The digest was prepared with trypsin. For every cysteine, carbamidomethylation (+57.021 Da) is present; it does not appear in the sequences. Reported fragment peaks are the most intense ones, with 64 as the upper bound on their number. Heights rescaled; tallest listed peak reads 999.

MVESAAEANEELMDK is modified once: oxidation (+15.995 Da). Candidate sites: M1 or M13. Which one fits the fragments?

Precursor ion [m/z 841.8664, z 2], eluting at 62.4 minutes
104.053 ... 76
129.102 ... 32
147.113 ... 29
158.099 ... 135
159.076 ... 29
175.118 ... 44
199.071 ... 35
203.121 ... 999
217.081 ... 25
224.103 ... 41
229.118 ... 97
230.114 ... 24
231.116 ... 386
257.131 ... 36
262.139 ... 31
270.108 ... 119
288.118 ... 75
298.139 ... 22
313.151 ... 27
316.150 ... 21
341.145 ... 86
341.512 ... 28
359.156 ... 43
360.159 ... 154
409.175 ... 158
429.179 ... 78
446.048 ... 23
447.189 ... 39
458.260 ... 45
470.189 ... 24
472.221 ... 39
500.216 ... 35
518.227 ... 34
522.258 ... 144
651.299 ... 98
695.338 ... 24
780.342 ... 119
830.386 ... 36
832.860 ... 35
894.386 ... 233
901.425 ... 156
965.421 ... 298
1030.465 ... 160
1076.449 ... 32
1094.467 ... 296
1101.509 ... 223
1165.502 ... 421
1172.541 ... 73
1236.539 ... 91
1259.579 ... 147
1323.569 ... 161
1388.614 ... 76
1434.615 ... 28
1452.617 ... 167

b2 at 231.116, y8 at 965.421 and y10 at 1165.502 can be explained by M13 but not by M1. The site is M13: MVESAAEANEELM(+15.99)DK.

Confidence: 99%
Ions assigned:
- imm. M, 104.05
- y1-H2O, 129.10
- y1, 147.11
- int SA, 159.08
- int ES-H2O, 199.07
- a2, 203.12
- int ES, 217.08
- int VE, 229.12
- int SAA, 230.11
- b2, 231.12
- y2, 262.14
- int ESA-H2O, 270.11
- int ESA, 288.12
- int VES-H2O, 298.14
- int VES, 316.15
- int ESAA, 359.16
- b3, 360.16
- y3, 409.18
- b4-H2O, 429.18
- b4, 447.19
- y4-CH4SO, 458.26
- b5-H2O, 500.22
- b5, 518.23
- y4, 522.26
- y5, 651.30
- y6, 780.34
- y7-CH4SO, 830.39
- precursor-H2O++, 832.86
- y7, 894.39
- y8-CH4SO, 901.43
- y8, 965.42
- y9-CH4SO, 1030.47
- y9-H2O, 1076.45
- y9, 1094.47
- y10-CH4SO, 1101.51
- y10, 1165.50
- y11-CH4SO, 1172.54
- y11, 1236.54
- y12-CH4SO, 1259.58
- y12, 1323.57
- y13-CH4SO, 1388.61
- y13-H2O, 1434.62
- y13, 1452.62